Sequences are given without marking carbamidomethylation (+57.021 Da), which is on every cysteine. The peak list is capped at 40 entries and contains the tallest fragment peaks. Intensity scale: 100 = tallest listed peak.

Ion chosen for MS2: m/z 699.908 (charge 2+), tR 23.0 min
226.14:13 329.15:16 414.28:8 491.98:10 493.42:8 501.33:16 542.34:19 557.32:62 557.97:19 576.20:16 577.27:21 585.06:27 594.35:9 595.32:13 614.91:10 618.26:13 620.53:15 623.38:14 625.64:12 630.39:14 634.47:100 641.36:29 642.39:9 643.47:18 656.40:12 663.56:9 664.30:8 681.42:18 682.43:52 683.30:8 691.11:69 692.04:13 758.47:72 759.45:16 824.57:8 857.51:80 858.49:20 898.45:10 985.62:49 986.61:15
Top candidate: GLDKKVGAERNVL
Confidence in the match: confident
Modified residues: none
Chemical formula: C60H107N19O19
Share of listed intensity explained: 67%
Bond coverage: 8 of 12
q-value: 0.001
Source protein: Heat shock cognate 71 kDa protein (HSPA8, P11142)
Location: 184-196
Observed mass: 1397.801 Da
Ions assigned:
- b4, 414.28
- y9++, 493.42
- y4, 501.33
- b5, 542.34
- y10++, 557.32
- y11++, 614.91
- b6-H2O, 623.38
- y5, 630.39
- b12++, 634.47
- b6, 641.36
- b6 iso1, 642.39
- b7-NH3, 681.42
- p-H2O++, 691.11
- y7, 758.47
- y7 iso1, 759.45
- y8, 857.51
- y8 iso1, 858.49
- b9, 898.45
- y9, 985.62
- y9 iso1, 986.61

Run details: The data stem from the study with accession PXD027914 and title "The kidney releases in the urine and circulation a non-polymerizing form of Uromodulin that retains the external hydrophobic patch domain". Sample origin: Homo sapiens. Sample conditions: method: Orbitrap Fusion Lumos, chymotrypsin digest, CID. The protein sample was treated with chymotrypsin for digestion. Fragment ions were generated by CID. Fragment masses are of low resolution, good to about 0.5 m/z.